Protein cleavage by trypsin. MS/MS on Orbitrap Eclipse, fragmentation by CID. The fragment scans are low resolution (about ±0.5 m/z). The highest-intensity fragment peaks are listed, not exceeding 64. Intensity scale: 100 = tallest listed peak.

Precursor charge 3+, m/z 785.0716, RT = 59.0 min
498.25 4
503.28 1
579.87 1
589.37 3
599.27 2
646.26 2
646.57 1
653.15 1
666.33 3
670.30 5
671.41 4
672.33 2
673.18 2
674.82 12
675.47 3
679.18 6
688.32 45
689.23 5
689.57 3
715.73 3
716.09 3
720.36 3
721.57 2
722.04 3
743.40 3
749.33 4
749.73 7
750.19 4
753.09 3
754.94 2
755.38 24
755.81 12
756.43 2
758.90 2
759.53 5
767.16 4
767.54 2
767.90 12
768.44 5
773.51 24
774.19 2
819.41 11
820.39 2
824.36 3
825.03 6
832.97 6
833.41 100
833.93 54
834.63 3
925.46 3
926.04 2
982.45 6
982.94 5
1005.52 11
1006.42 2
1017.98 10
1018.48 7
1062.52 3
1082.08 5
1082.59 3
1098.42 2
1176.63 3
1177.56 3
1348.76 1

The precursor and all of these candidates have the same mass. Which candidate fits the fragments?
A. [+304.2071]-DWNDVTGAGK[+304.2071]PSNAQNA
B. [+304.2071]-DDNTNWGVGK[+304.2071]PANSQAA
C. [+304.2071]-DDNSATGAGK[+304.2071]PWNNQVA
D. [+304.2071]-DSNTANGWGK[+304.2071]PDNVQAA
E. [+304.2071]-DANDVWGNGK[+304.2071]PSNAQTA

The answer is E.

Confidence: very strong
Ions assigned: {"y_7-H2O": 670.30, "y_11(2+)": 674.82, "y_7": 688.32, "y_7 iso1": 689.23, "b_4": 720.36, "y_12(2+)": 767.90, "b_5": 819.41, "b_5 iso1": 820.39, "b_10(2+)": 833.41, "b_12(2+)": 925.46, "b_6": 1005.52, "b_6 iso1": 1006.42, "b_14(2+)": 1017.98, "b_7": 1062.52, "b_15(2+)": 1082.08, "b_8": 1176.63, "y_11": 1348.76}